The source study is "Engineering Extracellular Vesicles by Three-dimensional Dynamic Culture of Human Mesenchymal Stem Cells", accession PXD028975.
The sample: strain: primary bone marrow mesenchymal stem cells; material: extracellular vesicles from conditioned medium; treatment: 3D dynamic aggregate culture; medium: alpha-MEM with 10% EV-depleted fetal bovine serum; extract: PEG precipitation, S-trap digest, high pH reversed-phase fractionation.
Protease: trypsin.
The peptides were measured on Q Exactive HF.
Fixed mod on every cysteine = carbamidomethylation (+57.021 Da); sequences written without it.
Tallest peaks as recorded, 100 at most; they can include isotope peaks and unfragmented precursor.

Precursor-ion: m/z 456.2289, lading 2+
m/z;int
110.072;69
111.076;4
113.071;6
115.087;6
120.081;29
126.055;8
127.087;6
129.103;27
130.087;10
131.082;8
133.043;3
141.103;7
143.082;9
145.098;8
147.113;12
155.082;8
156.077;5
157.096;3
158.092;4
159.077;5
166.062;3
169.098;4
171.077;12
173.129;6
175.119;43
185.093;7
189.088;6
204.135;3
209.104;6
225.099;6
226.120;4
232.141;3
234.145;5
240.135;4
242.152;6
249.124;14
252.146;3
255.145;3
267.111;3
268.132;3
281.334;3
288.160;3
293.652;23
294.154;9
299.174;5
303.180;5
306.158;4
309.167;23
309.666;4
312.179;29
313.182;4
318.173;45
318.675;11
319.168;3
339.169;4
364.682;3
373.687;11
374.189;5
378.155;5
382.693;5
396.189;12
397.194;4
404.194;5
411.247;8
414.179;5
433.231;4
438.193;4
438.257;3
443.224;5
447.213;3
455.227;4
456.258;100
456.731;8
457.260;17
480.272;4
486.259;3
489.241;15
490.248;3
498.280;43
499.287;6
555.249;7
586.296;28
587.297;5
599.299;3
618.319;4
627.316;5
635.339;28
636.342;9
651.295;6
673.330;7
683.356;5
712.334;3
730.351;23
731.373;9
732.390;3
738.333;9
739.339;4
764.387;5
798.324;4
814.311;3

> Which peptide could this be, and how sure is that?
FEHSVHR
How sure: confident
Other contenders: none close

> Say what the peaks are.
110.072: immonium H
318.173: y5^2
498.280: y4
175.119: y1
120.081: immonium F
312.179: y2
635.339: y5
309.167: y5-18^2
249.124: a2
373.687: y6-18^2
318.675: y5^2+i
636.342: y5+i
411.247: y3
225.099: HS internal
499.287: y4+i
382.693: y6^2
764.387: y6
414.179: b3
374.189: y6-18^2+i
158.092: y1-17
309.666: y5-18^2+i
313.182: y2+i
111.076: immonium H+i
480.272: y4-18
267.111: EH internal

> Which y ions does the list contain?
y1, y2, y3, y4, y5 and y6.